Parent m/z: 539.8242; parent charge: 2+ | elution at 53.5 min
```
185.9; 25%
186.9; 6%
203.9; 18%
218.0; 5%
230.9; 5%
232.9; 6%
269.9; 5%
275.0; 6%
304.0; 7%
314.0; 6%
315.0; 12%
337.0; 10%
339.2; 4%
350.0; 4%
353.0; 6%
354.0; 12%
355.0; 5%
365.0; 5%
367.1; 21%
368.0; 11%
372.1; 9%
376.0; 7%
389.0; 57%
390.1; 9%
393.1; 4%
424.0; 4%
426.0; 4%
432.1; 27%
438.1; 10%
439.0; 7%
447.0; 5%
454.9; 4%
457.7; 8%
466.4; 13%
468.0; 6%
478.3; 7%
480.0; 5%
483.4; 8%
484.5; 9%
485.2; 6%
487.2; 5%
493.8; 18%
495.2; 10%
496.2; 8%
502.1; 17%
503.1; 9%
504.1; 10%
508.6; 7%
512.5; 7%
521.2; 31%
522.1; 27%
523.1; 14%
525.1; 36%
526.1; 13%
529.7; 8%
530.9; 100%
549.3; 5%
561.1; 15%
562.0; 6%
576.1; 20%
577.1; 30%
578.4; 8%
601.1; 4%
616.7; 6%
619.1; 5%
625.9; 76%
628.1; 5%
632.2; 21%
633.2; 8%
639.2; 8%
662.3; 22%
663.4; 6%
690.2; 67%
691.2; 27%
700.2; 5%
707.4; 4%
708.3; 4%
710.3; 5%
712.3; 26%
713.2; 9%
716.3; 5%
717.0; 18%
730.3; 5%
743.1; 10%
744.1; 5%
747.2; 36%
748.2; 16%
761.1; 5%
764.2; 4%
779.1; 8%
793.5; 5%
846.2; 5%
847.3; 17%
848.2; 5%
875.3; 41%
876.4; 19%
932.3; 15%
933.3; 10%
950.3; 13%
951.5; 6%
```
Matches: {"[Gln->pyro-Glu]-QVRPLIGQGK": "firm"}
Mods: cyclisation to pyroglutamate on the N-terminus | Precursor mass error: +4.0 ppm | Share of listed intensity explained: 45% | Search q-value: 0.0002 | Source protein: Glutaminase 2 (glsA2, P0A6W2) | Position in protein: 16-25 | Taxon: Escherichia coli | Precursor neutral mass: 1077.634 Da
Annotation: precursor-H2O 2+ = 530.9; b(6) = 690.2; y(4) = 389.0; b(8) = 875.3; b(7) = 747.2; b(5) = 577.1; b(6) isotope = 691.2; y(7) = 712.3; y(2)-H2O = 185.9; a(6) = 662.3; b(3) = 367.1; b(8) isotope = 876.4; y(2) = 203.9; y(5) = 502.1; b(7) isotope = 748.2; b(9) = 932.3; y(3)-NH3 = 315.0; b(9) isotope = 933.3; y(4) isotope = 390.1; y(7) isotope = 713.2; y(3)-H2O = 314.0; y(5)-NH3 = 485.2; b(4)-NH3 = 447.0; b(7)-NH3 = 730.3; b(3)-NH3 = 350.0

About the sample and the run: Source species: Escherichia coli. Recorded for this sample: material: cells. The digesting enzyme was trypsin. Instrument used: LTQ Orbitrap Elite. Fragmentation used: CID. Expect fragment mass errors of up to 0.5 m/z.